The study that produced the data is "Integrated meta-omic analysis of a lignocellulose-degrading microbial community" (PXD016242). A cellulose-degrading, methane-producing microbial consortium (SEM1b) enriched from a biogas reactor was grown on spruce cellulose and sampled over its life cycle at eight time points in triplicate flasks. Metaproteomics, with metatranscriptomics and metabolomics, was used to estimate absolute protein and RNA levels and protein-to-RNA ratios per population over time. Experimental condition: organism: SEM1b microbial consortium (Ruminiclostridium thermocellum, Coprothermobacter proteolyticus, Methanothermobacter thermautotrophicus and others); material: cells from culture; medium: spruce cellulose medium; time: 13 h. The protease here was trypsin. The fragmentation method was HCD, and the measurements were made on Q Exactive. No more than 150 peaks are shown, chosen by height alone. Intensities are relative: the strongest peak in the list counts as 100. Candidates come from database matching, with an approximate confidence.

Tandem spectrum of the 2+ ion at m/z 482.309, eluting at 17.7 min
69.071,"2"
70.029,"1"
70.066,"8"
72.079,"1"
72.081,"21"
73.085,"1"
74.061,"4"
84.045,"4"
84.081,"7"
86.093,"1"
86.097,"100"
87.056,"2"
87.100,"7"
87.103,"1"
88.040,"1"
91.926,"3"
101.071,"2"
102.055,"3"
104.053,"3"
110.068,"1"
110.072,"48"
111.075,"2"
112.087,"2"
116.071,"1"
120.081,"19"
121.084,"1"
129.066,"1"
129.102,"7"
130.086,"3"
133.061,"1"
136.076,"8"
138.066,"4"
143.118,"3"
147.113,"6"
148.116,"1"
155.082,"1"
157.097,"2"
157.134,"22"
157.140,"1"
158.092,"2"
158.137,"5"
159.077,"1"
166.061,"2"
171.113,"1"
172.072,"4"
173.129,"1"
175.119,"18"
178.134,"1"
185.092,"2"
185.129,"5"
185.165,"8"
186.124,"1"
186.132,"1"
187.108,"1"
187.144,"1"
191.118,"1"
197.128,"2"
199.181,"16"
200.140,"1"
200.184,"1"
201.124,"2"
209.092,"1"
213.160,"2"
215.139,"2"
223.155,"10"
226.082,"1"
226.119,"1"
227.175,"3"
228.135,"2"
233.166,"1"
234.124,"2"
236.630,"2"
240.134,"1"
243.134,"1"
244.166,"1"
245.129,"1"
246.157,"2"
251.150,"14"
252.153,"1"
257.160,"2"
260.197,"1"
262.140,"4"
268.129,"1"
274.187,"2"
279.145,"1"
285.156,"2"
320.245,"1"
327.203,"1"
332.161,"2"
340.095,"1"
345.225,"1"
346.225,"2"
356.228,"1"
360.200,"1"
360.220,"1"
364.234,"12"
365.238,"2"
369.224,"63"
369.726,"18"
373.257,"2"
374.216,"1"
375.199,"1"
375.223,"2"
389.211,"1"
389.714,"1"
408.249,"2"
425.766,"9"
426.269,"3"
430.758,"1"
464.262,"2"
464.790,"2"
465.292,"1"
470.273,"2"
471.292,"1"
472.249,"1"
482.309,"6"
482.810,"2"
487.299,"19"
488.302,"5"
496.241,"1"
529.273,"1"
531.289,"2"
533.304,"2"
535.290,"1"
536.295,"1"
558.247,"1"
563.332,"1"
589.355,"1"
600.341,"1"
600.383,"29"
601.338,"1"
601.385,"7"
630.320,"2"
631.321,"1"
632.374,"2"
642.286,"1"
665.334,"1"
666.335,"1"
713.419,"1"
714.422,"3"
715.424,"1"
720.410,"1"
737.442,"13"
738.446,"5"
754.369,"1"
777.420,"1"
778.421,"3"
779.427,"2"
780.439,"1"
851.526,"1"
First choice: LLHLNVVR
Posterior probability: 99%
Lower-ranked matches: -
Modifications: none | Chemical formula: C44H78N14O10 | Theoretical neutral mass: 962.6025 Da | Share of listed intensity explained: 67% | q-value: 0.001 | Protein's organism: Coprothermobacter proteolyticus | Order not fixed by the main ion series: none
Explained peaks:
72.081,Imm-V
73.085,Imm-V isotope
86.097,Imm-L/I
87.056,Imm-N
87.100,Imm-L/I isotope
110.072,Imm-H
111.075,Imm-H isotope
112.087,Imm-R-NH3
158.092,y_1-NH3
175.119,y_1
199.181,a_2
200.140,int LN-CO
200.184,a_2 isotope
223.155,int LH-CO
227.175,b_2
228.135,int LN
251.150,int LH
252.153,int LH isotope
257.160,y_2-NH3
274.187,y_2
327.203,int LNV
346.225,b_3-H2O
356.228,y_3-NH3
364.234,b_3
365.238,b_3 isotope
369.224,y_6++
369.726,y_6++ isotope
373.257,y_3
425.766,y_7++
426.269,int LNVV
464.262,int HLNV
470.273,y_4-NH3
482.309,precursor++
482.810,precursor++ isotope
487.299,y_4
488.302,y_4 isotope
600.383,y_5
601.385,y_5 isotope
720.410,y_6-NH3
737.442,y_6
738.446,y_6 isotope